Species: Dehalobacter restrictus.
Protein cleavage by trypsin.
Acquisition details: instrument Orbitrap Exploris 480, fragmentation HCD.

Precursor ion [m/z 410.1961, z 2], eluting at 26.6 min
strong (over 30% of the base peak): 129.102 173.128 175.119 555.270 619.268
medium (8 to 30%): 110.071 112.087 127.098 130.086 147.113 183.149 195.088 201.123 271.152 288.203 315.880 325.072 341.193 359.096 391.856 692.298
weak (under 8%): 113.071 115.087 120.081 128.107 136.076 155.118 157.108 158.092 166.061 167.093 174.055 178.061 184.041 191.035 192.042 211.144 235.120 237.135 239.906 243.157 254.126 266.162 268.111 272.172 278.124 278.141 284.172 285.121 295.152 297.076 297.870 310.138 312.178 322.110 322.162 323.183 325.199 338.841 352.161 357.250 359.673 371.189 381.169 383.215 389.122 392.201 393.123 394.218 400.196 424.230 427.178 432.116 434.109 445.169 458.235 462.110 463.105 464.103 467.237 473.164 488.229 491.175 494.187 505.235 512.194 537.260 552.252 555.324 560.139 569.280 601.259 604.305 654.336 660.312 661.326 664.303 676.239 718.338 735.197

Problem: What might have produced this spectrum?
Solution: TVMM(+15.99)GHK
Chance of being right: 0.98

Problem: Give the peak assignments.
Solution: 173.128 = a2, 555.270 = y5-CH4SO, 619.268 = y5, 129.102 = y1-H2O, 110.071 = Imm-H, 147.113 = y1, 201.123 = b2, 130.086 = y1-NH3, 341.193 = y3, 488.229 = y4, 473.164 = int(MM(+15.99)GH), 424.230 = y4-CH4SO, 284.172 = y2, 654.336 = y6-CH4SO, 359.673 = y6^2, 310.138 = y5^2, 718.338 = y6, 323.183 = y3-H2O, 266.162 = y2-H2O, 278.141 = y5-CH4SO^2